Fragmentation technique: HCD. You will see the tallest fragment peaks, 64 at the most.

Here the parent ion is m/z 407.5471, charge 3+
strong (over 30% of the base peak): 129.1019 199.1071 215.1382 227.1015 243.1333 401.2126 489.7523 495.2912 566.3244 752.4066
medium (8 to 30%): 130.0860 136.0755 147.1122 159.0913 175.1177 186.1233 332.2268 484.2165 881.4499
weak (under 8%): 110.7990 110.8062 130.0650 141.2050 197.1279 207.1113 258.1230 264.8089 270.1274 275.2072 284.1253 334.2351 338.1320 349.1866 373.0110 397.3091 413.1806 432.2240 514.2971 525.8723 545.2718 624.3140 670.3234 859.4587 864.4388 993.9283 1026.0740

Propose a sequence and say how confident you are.
IEPEWAYGKK - 0.99

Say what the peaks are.
215.1382 → a2
752.4066 → y6
227.1015 → int EP
199.1071 → int EP-CO
129.1019 → y1-H2O
243.1333 → b2
495.2912 → y4
566.3244 → y5
489.7523 → y8²⁺
186.1233 → int GK
147.1122 → y1
332.2268 → y3
159.0913 → imm. W
136.0755 → imm. Y
881.4499 → y7
484.2165 → int PEWA
130.0860 → y1-NH3
413.1806 → int PEW
349.1866 → int YGK
545.2718 → y9-H2O²⁺
432.2240 → y7-H2O²⁺
258.1230 → int WA
275.2072 → y2

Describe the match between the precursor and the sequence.
The error is -3.5 ppm, given a calculated m/z of 407.5485.

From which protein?
Peptidyl-prolyl cis-trans isomerase FKBP3 (FKBP3, Q00688), residues 192 to 201.